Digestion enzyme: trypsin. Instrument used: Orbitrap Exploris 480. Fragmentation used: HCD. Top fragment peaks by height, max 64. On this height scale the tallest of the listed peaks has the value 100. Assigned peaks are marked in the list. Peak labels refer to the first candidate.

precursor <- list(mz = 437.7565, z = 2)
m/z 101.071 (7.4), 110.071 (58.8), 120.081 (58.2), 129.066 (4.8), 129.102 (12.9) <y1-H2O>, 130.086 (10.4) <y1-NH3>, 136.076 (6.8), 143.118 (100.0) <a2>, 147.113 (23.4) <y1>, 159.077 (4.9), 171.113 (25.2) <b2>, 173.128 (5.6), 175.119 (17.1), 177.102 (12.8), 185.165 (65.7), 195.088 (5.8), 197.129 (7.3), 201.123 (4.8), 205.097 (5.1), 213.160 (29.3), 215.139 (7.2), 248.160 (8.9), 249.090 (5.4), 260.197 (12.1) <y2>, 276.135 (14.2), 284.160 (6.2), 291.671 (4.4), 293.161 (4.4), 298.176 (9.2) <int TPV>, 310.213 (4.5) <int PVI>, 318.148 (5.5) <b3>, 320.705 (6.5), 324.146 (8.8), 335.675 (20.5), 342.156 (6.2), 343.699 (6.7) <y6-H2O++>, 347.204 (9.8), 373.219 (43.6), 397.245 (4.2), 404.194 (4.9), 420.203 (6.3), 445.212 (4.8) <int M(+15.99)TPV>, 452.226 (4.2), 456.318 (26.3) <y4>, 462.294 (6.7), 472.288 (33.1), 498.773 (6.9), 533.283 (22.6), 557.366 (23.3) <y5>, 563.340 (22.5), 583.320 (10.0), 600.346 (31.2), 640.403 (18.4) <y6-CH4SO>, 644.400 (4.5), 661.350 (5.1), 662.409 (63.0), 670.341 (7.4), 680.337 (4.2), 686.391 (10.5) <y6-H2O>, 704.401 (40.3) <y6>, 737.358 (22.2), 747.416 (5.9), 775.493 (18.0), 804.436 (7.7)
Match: GLM(+15.99)TPVIK (prob. 0.99)
Modifications: oxidation on M3 | Chemical formula: C39H71N9O11S | Theoretical neutral mass: 873.4994 Da | Intensity explained: 31% | Backbone bonds with an ion: 5 of 7 | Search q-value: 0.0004 | Precursor neutral mass: 873.498 Da
Probably mixed in: AGFQVPTR (2+), giving 129.07 -> b2, 175.12 -> y1, 276.14 -> b3, 373.22 -> y3, 404.19 -> b4, 472.29 -> y4, 600.35 -> y5, 747.42 -> y6, 804.44 -> y7